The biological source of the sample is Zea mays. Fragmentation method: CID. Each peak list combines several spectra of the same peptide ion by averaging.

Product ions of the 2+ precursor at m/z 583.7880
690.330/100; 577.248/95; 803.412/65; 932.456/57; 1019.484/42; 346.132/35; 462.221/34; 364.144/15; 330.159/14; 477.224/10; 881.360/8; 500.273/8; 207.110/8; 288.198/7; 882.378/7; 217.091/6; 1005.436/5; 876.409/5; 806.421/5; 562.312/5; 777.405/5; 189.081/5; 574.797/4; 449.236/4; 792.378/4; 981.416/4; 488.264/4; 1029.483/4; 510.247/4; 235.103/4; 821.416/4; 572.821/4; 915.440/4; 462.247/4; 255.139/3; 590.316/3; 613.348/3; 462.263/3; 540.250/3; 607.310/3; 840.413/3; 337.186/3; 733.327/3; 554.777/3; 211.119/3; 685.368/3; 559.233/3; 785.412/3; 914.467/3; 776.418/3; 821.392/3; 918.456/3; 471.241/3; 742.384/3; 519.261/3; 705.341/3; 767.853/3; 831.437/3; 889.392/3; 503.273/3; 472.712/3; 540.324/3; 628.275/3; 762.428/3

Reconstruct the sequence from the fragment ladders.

In neutral form, the 2+ precursor at m/z 583.7880 has a mass of 1165.561 Da.

Reading from the C-terminal end, the y series starts at water plus a proton (19.018):
y(n) 462.221: +443.203 = an unassigned stretch
y(n) 577.248: +115.027 = D
y(n) 690.330: +113.082 = L/I
y(n) 803.412: +113.082 = L/I
y(n) 932.456: +129.044 = E
y(n) 1019.484: +87.028 = S
Gap between the last y ion and the whole peptide (MH+): 147.08 = F

Beginning at a proton (1.007), read the b ions from the N-terminus:
b2 235.103: +234.096 = possibly A + Y, or F + S, or H + P (order not shown)
b3 364.144: +129.041 = E
b4 477.224: +113.080 = L/I
b5 590.316: +113.092 = L/I
b6 705.341: +115.025 = D
b7 792.378: +87.037 = S
Delta mass, final b ion to full peptide (MH+ minus water): 356.18 = an unassigned stretch

From these steps alone: FSELLDS[356.18]. L = Leu or Ile.

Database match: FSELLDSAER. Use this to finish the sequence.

356.18 Da is AER, whose residues add up to 356.181.
Calculated mass 1165.562 Da; observed 1165.561 Da.

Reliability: very high, 99%
Peak labels: 462.22 (y4) | 577.25 (y5) | 690.33 (y6) | 803.41 (y7) | 932.46 (y8) | 1019.48 (y9) | 510.25 (y9++) | 235.10 (b2) | 364.14 (b3) | 477.22 (b4) | 590.32 (b5) | 705.34 (b6) | 792.38 (b7) | 559.23 (y5-H2O) | 785.41 (y7-H2O) | 915.44 (y8-NH3) | 217.09 (b2-H2O) | 346.13 (b3-H2O) | 207.11 (a2) | 449.24 (a4) | 562.31 (a5) | 330.16 (int. SEL) | 471.24 (int. ELLD)